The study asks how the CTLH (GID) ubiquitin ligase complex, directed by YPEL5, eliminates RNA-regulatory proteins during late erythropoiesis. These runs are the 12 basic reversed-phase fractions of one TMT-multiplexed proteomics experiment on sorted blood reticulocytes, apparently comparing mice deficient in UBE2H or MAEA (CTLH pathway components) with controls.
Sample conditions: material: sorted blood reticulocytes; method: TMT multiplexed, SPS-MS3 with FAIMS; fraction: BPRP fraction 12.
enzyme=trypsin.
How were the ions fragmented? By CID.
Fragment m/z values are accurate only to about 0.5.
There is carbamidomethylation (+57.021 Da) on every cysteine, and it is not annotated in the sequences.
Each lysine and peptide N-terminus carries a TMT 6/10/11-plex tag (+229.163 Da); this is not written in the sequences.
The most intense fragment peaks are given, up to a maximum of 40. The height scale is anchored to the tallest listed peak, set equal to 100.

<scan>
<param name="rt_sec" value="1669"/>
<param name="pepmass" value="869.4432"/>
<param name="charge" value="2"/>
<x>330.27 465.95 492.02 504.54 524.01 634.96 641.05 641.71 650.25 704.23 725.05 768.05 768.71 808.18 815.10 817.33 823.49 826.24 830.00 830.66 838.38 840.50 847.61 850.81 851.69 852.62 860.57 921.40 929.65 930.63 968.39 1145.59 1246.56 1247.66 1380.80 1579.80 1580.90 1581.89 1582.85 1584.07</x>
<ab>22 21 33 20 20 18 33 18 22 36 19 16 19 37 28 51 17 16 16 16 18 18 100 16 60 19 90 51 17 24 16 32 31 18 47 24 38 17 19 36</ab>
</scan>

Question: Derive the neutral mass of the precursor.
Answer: 1736.872 Da, the result of (m/z minus 1.00728) times 2.

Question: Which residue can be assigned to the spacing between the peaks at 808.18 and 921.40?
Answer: Delta = 113.22; match: leucine or isoleucine (L/I) (residue mass 113.08).

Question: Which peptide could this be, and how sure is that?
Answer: QGCEIIQSTPYGR, confident, 99%

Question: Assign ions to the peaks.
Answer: 330.27 (a1+), 492.02 (y4+), 704.23 (b4+), 808.18 (y7+), 817.33 (b5+), 860.57 (prec-H2O++), 921.40 (y8+), 930.63 (b6+), 1145.59 (b8+), 1246.56 (b9+), 1247.66 (b9+ iso1), 1380.80 (y12+)

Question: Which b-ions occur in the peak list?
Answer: b4, b5, b6, b8 and b9.